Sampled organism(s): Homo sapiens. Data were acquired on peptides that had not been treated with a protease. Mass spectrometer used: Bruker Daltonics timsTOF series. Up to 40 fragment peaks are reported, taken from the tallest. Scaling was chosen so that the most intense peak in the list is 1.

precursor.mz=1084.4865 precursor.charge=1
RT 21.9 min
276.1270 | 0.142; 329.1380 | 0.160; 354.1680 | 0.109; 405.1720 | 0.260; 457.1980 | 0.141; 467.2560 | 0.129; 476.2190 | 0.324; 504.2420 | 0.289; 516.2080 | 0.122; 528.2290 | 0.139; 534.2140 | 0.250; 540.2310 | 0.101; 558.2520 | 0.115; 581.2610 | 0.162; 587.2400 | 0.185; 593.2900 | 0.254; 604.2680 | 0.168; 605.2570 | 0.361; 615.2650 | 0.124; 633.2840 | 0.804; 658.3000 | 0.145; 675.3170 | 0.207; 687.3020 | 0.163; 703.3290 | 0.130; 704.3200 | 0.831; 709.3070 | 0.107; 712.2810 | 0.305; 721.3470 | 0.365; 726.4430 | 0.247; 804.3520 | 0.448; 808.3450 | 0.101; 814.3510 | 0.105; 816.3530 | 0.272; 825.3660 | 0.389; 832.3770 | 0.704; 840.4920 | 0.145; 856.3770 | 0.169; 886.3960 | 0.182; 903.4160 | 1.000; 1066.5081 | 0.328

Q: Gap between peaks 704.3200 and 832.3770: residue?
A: gap=128.0570; residue=glutamine (Q); residue mass=128.0586

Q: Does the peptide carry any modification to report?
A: No modifications to list.

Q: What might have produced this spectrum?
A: VEFQEAQAY (99%)

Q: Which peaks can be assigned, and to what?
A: y6 709.3070 | y7 856.3770 | b4 504.2420 | b5 633.2840 | b6 704.3200 | b7 832.3770 | b8 903.4160 | b8-NH3 886.3960 | internal QEA 329.1380 | internal EFQ 405.1720 | internal QEAQ 457.1980 | internal EFQE 534.2140
Further peaks fit a co-eluting peptide: DENPQQLKL, 1+, precursor 1084.56. Ions: b6 712.2810 | y6 726.4430 | b7 825.3660 | y7 840.4920